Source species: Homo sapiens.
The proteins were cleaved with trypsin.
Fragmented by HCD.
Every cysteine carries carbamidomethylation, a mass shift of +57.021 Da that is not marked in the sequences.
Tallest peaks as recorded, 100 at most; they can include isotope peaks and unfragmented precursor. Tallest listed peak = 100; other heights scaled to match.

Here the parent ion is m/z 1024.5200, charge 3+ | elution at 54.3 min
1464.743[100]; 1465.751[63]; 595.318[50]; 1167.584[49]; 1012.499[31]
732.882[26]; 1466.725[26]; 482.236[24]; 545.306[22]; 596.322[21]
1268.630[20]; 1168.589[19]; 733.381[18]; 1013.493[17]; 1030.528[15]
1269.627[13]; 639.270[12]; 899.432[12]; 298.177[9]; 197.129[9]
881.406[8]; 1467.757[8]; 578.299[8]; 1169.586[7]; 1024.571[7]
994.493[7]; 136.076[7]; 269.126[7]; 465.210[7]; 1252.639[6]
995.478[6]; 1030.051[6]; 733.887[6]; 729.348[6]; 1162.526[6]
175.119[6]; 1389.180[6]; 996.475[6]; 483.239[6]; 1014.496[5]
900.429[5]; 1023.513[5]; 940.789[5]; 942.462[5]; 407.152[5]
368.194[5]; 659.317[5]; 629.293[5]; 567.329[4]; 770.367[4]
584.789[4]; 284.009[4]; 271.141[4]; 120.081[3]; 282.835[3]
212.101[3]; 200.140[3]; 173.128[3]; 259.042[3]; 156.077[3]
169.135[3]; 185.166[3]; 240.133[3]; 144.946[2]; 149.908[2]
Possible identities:
- EEGGGQVELIPN(deam)GVNIPVTPQNVYEYVR (prob. 0.70)
- EEGGGQVELIPNGVN(deam)IPVTPQNVYEYVR (prob. 0.15)
- something else (prob. 0.15)
Source protein: E3 ubiquitin-protein ligase UBR5 (UBR5, O95071)
Location: 2609-2636
Protein's organism: Homo sapiens
Annotation (first sequence): 175.119 = y1, 729.348 = y5, 942.462 = y7, 1167.584 = y9, 1268.630 = y10, 1464.743 = y12, 732.882 = y12(2+), 1030.528 = y18(2+), 1012.499 = b10, 639.270 = b7-18, 881.406 = b9-18, 994.493 = b10-18, 995.478 = b10-17, 169.135 = PV-28 internal, 197.129 = PV internal, 271.141 = GVN internal, 298.177 = PVT internal, 136.076 = imm Y, 733.381 = y12(2+) 13C, 733.887 = y12(2+) 13C2, 996.475 = b10-17 13C, 1168.589 = y9 13C, 1169.586 = y9 13C2, 1269.627 = y10 13C, 1465.751 = y12 13C